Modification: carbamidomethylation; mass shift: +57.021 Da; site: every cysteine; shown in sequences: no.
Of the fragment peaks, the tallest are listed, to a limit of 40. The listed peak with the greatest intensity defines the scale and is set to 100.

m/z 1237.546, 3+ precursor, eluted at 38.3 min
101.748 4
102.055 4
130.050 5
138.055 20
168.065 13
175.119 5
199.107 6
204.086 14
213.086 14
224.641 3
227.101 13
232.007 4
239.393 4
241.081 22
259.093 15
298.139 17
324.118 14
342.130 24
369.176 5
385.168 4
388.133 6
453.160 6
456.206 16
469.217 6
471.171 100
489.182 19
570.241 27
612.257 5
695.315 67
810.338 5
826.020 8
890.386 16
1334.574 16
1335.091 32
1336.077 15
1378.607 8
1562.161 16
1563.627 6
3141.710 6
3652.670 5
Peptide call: [Acetyl]-SEETVPEAASPPPPQGQPYFDRFSEDDPEYMR - 0.90
Modifications: acetylation on the N-terminus
Chemical formula: C163H232N40O58S
Calculated mass: 3709.6155 Da
Intensity explained: 68%
Bond coverage: 9 of 31
From protein: Beta-adducin (ADD2, P35612)
Protein positions: 2-33
Precursor neutral mass: 3709.616 Da
Peak annotations: 102.055 is a1; 130.050 is b1; 175.119 is y1; 199.107 is PE-CO internal; 213.086 is DP internal; 227.101 is PE internal; 241.081 is b2-H2O; 259.093 is b2; 298.139 is PEA internal; 324.118 is DPE-H2O internal; 342.130 is DPE internal; 369.176 is PEAA internal; 388.133 is b3; 456.206 is PEAAS internal; 469.217 is y3; 471.171 is b4-H2O; 489.182 is b4; 570.241 is b5-H2O; 695.315 is y5; 810.338 is y6; 1334.574 is y22++

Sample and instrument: The sample analysed here came from Homo sapiens. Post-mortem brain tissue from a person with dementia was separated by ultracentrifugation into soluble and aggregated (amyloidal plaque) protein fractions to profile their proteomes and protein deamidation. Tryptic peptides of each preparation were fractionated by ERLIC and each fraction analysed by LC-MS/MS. The proteins were cleaved with trypsin. How were the ions fragmented? By HCD.